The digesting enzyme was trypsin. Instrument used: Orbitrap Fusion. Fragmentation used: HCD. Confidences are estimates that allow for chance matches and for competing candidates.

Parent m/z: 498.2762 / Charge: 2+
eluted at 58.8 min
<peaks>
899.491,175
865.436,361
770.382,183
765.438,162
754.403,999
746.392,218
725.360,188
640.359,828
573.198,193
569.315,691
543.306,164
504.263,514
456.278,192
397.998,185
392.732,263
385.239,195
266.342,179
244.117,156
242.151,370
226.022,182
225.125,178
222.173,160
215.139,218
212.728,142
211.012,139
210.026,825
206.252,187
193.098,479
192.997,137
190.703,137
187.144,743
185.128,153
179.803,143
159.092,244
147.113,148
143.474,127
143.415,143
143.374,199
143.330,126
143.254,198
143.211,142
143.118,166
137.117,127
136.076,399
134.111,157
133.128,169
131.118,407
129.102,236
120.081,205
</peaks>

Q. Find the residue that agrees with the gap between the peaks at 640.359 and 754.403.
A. The peaks are 114.044 apart, matching asparagine (N) with residue mass 114.043.

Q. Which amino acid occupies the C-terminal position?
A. The residue is lysine (K).

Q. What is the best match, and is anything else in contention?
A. IQNPSAYAK(+4.03) (high, 99%)

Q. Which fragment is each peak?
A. 133.128: y1-H2O | 134.111: y1-NH3 | 136.076: Imm-Y | 222.173: y2 | 225.125: b2-NH3 | 242.151: b2 | 385.239: y3 | 456.278: y4 | 543.306: y5 | 640.359: y6 | 754.403: y7 | 865.436: y8-NH3

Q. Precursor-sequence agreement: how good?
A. The deviation from the calculated m/z of 498.2766 is -0.7 ppm.

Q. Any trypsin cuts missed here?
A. The peptide contains none.